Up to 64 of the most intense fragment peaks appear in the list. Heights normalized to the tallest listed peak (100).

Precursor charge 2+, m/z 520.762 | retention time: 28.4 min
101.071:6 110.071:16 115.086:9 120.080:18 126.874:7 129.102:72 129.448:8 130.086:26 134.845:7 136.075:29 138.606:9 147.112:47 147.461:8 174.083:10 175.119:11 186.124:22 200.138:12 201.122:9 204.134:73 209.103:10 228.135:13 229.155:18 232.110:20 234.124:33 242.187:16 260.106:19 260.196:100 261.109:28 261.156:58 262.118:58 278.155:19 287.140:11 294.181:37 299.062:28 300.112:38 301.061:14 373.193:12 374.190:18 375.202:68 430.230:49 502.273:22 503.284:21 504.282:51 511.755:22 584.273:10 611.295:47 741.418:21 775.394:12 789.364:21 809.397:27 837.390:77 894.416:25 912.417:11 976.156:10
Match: C[Pyro-carbamidomethyl]RPLTPEGK - 65%
Interpreted peaks: {"147.112": "y1", "204.134": "y2", "430.230": "y4", "741.418": "y7", "300.112": "b2", "611.295": "b5", "837.390": "b7", "894.416": "b8", "129.102": "y1-H2O", "130.086": "y1-NH3", "186.124": "y2-H2O", "809.397": "a7", "511.755": "precursor-H2O^2"}

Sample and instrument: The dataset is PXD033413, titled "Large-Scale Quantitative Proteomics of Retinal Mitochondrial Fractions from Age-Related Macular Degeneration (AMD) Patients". Sample species: Homo sapiens. The sample: material: retinal pigment epithelium, organelle-enriched fraction; clinical group: no AMD (Minnesota Grading System stage 1). Proteins were digested with trypsin. The spectra were recorded on Orbitrap Fusion Lumos.